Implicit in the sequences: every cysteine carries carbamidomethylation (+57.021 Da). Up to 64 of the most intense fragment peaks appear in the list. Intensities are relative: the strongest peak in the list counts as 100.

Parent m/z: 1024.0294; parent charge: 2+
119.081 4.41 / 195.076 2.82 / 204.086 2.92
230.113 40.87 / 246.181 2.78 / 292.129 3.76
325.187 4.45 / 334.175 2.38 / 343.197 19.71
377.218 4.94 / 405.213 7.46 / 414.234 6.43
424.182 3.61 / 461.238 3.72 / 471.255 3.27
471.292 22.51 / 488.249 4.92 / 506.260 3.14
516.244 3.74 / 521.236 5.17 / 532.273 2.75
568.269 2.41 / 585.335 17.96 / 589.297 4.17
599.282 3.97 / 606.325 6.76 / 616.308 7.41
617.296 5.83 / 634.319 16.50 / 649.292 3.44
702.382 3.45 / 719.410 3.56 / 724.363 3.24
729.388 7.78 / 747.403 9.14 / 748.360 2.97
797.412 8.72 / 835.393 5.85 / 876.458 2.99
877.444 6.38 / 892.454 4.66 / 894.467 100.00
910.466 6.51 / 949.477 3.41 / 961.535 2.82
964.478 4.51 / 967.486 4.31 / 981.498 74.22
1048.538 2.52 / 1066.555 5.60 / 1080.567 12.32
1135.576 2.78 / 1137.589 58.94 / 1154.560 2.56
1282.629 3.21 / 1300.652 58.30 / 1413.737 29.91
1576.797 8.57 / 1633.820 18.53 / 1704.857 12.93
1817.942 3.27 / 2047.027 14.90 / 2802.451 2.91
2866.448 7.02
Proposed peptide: TQIAGYLYGVSPPDNPQVK
Conf.: near certain
Precursor error: +1.0 ppm | Explained intensity: 88% | Cleavages seen: 14 of 18 | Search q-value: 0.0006
Assigned peaks:
894.467: y8
981.498: y9
1137.589: y11
1300.652: y12
230.113: b2
1413.737: y13
471.292: y4
343.197: b3
1633.820: y15
585.335: y5
634.319: b6
1704.857: y16
1080.567: y10
747.403: b7
797.412: y7
1576.797: y14
729.388: b7-H2O
405.213: internal-IAGY
616.308: b6-H2O
606.325: a6
910.466: b8
414.234: b4
877.444: y8-NH3
617.296: b6-NH3
1066.555: b10
521.236: internal-PPDNP
892.454: b8-H2O
964.478: y9-NH3
325.187: b3-H2O
967.486: b9
292.129: internal-AGY
424.182: internal-PPDN
719.410: a7
649.292: internal-PPDNPQ
949.477: b9-H2O
471.255: b5
1817.942: y17
876.458: y8-H2O
1135.576: b11-H2O
246.181: y2
532.273: y10-NH3(2+)
1048.538: b10-H2O
334.175: internal-GYL

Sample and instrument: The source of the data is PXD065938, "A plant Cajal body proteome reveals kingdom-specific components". Sample from Nicotiana benthamiana. Experimental condition: material: leaf nuclear fractions and isolated Cajal bodies; extract: fluorescence-activated sorted nuclei and particles, crosslink reversed; method: label-free, Orbitrap Exploris 480, top20 HCD; pooled peak list. Protein cleavage by trypsin. The software merged each recognised isotope cluster into one peak at charge 1.